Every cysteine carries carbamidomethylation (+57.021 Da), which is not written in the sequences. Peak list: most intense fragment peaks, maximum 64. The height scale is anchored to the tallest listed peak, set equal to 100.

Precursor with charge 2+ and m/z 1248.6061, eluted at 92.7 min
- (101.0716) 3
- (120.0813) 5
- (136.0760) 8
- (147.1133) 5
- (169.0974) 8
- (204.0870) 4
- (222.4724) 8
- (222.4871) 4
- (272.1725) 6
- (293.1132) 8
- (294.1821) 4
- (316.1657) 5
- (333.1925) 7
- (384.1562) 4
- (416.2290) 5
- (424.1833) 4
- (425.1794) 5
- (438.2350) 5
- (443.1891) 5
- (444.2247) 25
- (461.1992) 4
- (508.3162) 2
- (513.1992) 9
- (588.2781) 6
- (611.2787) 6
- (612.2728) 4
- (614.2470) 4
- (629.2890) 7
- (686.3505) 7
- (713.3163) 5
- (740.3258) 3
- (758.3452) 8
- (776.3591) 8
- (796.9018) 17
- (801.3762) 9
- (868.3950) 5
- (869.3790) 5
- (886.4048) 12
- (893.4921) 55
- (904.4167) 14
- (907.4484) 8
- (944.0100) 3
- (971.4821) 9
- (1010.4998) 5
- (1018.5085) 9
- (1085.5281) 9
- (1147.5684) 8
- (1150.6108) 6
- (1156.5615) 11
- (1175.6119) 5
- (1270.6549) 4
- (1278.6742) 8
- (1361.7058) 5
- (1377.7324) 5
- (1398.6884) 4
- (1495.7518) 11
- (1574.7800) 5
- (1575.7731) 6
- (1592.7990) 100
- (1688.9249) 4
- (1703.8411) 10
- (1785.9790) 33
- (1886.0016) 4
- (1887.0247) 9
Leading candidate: TSQGSPAFQPPEIANGLDTFSGFK
Estimated probability: 0.99
Modified residues: none
Formula: C112H166N28O37
Calculated mass: 2495.1969 Da
Bond coverage: 14 of 23
Source protein: Serine/threonine-protein kinase STK11 (STK11, Q15831)
Neutral mass: 2495.198 Da
Fragment assignments:
y15 1592.7990
PAFQ internal 444.2247
y15++ 796.9018
b9 904.4167
b9-H2O 886.4048
y14 1495.7518
y11 1156.5615
y16-NH3 1703.8411
y9 971.4821
y10 1085.5281
y7 801.3762
y19++ 1018.5085
b8 776.3591
PA internal 169.0974
b8-H2O 758.3452
b7 629.2890
y3-H2O 333.1925
y6 686.3505
b7-H2O 611.2787
y15-NH3 1575.7731
y1 147.1133
PAF internal 316.1657
y4 438.2350
Imm-F 120.0813
b5-H2O 443.1891
y15-H2O 1574.7800
b5 461.1992
y2 294.1821
y13 1398.6884
Imm-Q 101.0716

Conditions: The biological material was derived from Homo sapiens. The sample was digested using trypsin. Tandem mass spectra were obtained by HCD.